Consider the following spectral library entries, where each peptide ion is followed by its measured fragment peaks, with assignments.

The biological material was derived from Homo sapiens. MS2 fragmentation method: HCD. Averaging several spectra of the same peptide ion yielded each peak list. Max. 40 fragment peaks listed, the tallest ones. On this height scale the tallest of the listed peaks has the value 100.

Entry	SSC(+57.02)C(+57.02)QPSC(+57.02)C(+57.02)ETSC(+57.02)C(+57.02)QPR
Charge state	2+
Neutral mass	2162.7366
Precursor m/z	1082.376
1541.562 ... 100 <y12>, 133.043 ... 67 <imm C(cam)>, 272.172 ... 53 <y2>, 317.092 ... 44 <b3-H2O>, 178.065 ... 40, 908.372 ... 35 <y7>, 289.097 ... 35 <internal C(+57.02)Q>, 449.128 ... 29 <internal C(+57.02)C(+57.02)Q>, 807.325 ... 28 <y6>, 321.069 ... 26 <internal C(+57.02)C(+57.02)>
335.103 ... 23 <b3>, 720.292 ... 21 <y5>, 404.124 ... 21, 1197.445 ... 20 <y9>, 352.129 ... 17, 313.115 ... 16, 1037.415 ... 16 <y8>, 338.096 ... 15, 175.119 ... 15 <y1>, 560.262 ... 14 <y4>
178.248 ... 13, 1446.509 ... 13, 358.119 ... 12, 400.231 ... 12 <y3>, 495.134 ... 12 <b4>, 1358.477 ... 12, 1357.477 ... 11, 512.159 ... 11, 1444.508 ... 11, 175.071 ... 11 <b2>
1040.422 ... 11, 226.083 ... 10, 532.183 ... 9, 230.060 ... 9 <internal SC(+57.02)-H2O>, 255.145 ... 9 <y2-NH3>, 1524.542 ... 9 <y12-NH3>, 248.070 ... 8 <internal SC(+57.02)>, 771.284 ... 8 <y12²⁺>, 1526.548 ... 8, 772.787 ... 8
How sure: confident

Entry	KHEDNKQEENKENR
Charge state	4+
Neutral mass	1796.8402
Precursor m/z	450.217
129.102 ... 100, 418.204 ... 77 <y3>, 289.162 ... 64 <y2>, 515.235 ... 43 <y8-NH3²⁺>, 557.256 ... 38 <y13³⁺>, 231.124 ... 34, 226.119 ... 28, 551.582 ... 25, 382.136 ... 24 <internal HED>, 514.742 ... 22 <y8-H2O²⁺>
330.675 ... 22 <y5²⁺>, 546.305 ... 22 <y4>, 267.109 ... 21 <internal HE>, 175.119 ... 21 <y1>, 144.063 ... 21, 660.343 ... 21 <y5>, 918.426 ... 18 <y7>, 510.231 ... 17 <b4>, 249.135 ... 16 <b2-NH3>, 209.092 ... 15
789.386 ... 15 <y6>, 506.723 ... 14, 400.194 ... 14 <y3-H2O>, 430.214 ... 12 <y10³⁺>, 506.230 ... 12, 607.246 ... 11 <b5-NH3>, 272.135 ... 11 <y2-NH3>, 386.191 ... 11 <y6-H2O²⁺>, 364.125 ... 10 <internal HED-H2O>, 624.273 ... 10 <b5>
266.161 ... 9 <b2>, 368.159 ... 9, 424.538 ... 9, 459.717 ... 9 <y7²⁺>, 523.746 ... 9 <y8²⁺>, 265.141 ... 9 <y4-NH3²⁺>, 241.082 ... 9, 493.206 ... 8 <b4-NH3>, 239.114 ... 8 <internal HE-CO>, 278.646 ... 8
How sure: confident